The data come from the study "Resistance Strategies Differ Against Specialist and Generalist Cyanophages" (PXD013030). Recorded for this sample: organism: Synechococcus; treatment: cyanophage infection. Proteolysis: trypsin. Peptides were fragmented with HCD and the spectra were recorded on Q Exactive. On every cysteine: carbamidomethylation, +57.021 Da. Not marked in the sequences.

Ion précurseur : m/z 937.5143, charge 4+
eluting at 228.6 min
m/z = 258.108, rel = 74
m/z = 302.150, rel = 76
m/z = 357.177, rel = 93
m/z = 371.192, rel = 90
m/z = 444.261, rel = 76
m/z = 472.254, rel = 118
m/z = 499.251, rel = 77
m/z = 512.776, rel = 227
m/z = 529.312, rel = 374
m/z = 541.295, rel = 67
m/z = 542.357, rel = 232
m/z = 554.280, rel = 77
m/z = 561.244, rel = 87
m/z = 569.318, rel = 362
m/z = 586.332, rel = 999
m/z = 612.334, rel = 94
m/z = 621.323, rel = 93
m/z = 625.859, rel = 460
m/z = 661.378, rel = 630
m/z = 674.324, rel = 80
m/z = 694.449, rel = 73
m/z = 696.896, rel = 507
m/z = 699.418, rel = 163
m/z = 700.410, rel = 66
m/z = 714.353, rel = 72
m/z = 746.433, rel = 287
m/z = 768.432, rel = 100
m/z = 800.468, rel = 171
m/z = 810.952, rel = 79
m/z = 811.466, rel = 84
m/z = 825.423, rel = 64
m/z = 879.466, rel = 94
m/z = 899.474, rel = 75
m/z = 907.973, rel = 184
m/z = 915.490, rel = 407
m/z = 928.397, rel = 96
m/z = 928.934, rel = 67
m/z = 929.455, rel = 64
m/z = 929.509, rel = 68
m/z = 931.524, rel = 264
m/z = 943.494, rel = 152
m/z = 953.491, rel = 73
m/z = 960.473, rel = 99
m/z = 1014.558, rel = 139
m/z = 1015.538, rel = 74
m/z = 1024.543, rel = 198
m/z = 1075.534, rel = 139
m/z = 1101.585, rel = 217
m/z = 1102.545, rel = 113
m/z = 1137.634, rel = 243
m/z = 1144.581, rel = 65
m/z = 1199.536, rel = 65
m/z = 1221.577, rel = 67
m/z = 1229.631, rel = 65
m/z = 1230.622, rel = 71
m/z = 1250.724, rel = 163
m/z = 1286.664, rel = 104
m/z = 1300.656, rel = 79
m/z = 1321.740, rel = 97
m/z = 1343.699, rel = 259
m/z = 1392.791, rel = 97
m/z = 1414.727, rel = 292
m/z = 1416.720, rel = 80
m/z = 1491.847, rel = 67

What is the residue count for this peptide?
Residues: 39.

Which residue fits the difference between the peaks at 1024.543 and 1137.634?
Observed difference: 113.091. Matching residue: leucine or isoleucine (L/I). Residue mass: 113.084.

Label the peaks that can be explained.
{"y5": 529.312, "y6 +G": 586.332, "y7 +I": 699.418, "y8 +T": 800.468, "y9 +D": 915.490, "y10 +V": 1014.558, "y11 +S": 1101.585, "y12 +Q": 1229.631, "y13 +G": 1286.664, "y14 +G": 1343.699, "y15 +A": 1414.727, "y18^2 +PFV": 879.466, "y19^2 +G": 907.973, "y20^2 +A": 943.494, "b6": 569.318, "b8 +AQ": 768.432, "b10 +GQ": 953.491, "b11 +A": 1024.543, "b12 +L": 1137.634, "b13 +I": 1250.724, "b14 +A": 1321.740, "b15 +A": 1392.791, "b16 +V": 1491.847, "y19-NH3^2": 899.474, "internal EQ": 258.108, "internal GPF": 302.150, "internal VEQ": 357.177, "internal EQI": 371.192, "internal PFVAG": 472.254, "internal PTLSAA": 541.295}

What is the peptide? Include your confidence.
VPTLSAAQGQALIAAVEQIAGPFVAGGQSVDTIGPSLGR [90%]